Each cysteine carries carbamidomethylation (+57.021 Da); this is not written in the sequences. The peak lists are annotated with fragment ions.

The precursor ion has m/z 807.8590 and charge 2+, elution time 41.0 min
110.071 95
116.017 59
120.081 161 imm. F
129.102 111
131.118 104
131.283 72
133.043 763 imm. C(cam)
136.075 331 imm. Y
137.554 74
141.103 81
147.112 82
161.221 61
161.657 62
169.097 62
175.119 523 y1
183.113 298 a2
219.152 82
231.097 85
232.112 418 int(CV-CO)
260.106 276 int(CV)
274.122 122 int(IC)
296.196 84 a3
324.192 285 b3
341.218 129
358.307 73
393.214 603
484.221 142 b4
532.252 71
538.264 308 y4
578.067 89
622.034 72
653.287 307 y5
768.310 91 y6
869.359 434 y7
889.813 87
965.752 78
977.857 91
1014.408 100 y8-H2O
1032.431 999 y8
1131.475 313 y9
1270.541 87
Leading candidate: [Gln->pyro-Glu]-QVICVYTDDFTDR, probability 99%
Elemental formula: C70H103N17O25S; Calculated mass: 1613.7032 Da; Precursor error: +0.2 ppm; Intensity explained: 71%; Backbone bonds with an ion: 8 of 12; Protein: UPF0696 protein C11orf68 (C11orf68, Q9H3H3); Residues: 211-223; Order taken from the database: Q1-I3, F10-D12

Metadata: Source species: Homo sapiens. Experimental condition: run type: fraction series; material: post-mortem brain tissue; clinical group: dementia; fraction: ERLIC fraction 19. The sample was digested using trypsin. The data were collected using HCD fragmentation.